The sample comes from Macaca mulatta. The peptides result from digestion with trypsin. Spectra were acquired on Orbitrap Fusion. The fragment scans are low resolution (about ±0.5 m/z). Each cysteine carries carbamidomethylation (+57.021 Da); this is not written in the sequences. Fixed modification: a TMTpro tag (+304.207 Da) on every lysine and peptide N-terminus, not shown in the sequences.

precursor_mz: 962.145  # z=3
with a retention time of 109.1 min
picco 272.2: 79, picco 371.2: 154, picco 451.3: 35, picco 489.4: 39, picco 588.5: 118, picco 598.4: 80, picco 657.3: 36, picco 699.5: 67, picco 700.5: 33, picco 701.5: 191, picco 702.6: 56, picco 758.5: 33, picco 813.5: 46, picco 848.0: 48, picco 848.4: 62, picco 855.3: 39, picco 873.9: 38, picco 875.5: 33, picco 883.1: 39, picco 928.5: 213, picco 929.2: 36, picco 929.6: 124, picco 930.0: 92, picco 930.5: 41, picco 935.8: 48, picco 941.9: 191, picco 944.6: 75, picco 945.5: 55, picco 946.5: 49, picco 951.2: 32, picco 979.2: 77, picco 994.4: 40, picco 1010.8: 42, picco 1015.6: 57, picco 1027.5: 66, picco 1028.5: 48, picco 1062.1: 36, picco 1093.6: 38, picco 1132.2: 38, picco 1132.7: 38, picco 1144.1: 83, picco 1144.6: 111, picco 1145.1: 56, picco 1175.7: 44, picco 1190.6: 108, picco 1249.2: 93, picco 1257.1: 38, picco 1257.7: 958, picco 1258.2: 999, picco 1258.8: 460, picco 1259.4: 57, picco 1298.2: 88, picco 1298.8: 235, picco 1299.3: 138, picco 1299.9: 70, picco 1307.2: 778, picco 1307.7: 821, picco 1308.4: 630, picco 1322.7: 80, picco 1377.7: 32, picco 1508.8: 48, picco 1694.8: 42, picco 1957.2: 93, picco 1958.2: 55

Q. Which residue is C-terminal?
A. Arginine (R).

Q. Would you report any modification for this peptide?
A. Yes. On the peptide: oxidation on M10.

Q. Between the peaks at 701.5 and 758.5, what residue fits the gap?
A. The distance between the peaks is 57.0, which fits the residue mass of glycine (G), 57.0.

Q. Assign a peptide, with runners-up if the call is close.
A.
* ALVIGGEACM(+15.99)WGEYVDNTNLVPR 0.99

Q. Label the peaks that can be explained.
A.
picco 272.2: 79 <y2>, picco 371.2: 154 <y3>, picco 451.3: 35 <unknown>, picco 489.4: 39 <b2>, picco 588.5: 118 <b3>, picco 598.4: 80 <y5>, picco 657.3: 36 <unknown>, picco 699.5: 67 <y6>, picco 700.5: 33 <y6 M+1>, picco 701.5: 191 <b4>, picco 702.6: 56 <b4 M+1>, picco 758.5: 33 <b5>, picco 813.5: 46 <y7>, picco 848.0: 48 <b13²⁺>, picco 848.4: 62 <unknown>, picco 855.3: 39 <unknown>, picco 873.9: 38 <unknown>, picco 875.5: 33 <unknown>, picco 883.1: 39 <unknown>, picco 928.5: 213 <y8>, picco 929.2: 36 <unknown>, picco 929.6: 124 <unknown>, picco 930.0: 92 <unknown>, picco 930.5: 41 <unknown>, picco 935.8: 48 <unknown>, picco 941.9: 191 <unknown>, picco 944.6: 75 <b7>, picco 945.5: 55 <b7 M+1>, picco 946.5: 49 <unknown>, picco 951.2: 32 <unknown>, picco 979.2: 77 <b15²⁺>, picco 994.4: 40 <unknown>, picco 1010.8: 42 <unknown>, picco 1015.6: 57 <b8>, picco 1027.5: 66 <y9>, picco 1028.5: 48 <y9 M+1>, picco 1062.1: 36 <unknown>, picco 1093.6: 38 <b17²⁺>, picco 1132.2: 38 <unknown>, picco 1132.7: 38 <unknown>, picco 1144.1: 83 <b18²⁺>, picco 1144.6: 111 <unknown>, picco 1145.1: 56 <unknown>, picco 1175.7: 44 <b9>, picco 1190.6: 108 <y10>, picco 1249.2: 93 <unknown>, picco 1257.1: 38 <unknown>, picco 1257.7: 958 <b20²⁺>, picco 1258.2: 999 <unknown>, picco 1258.8: 460 <unknown>, picco 1259.4: 57 <unknown>, picco 1298.2: 88 <b21-H2O²⁺>, picco 1298.8: 235 <unknown>, picco 1299.3: 138 <unknown>, picco 1299.9: 70 <unknown>, picco 1307.2: 778 <b21²⁺>, picco 1307.7: 821 <unknown>, picco 1308.4: 630 <unknown>, picco 1322.7: 80 <b10>, picco 1377.7: 32 <unknown>, picco 1508.8: 48 <b11>, picco 1694.8: 42 <b13>, picco 1957.2: 93 <b15>, picco 1958.2: 55 <b15 M+1>

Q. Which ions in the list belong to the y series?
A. y2, y3, y5, y6, y7, y8, y9 and y10.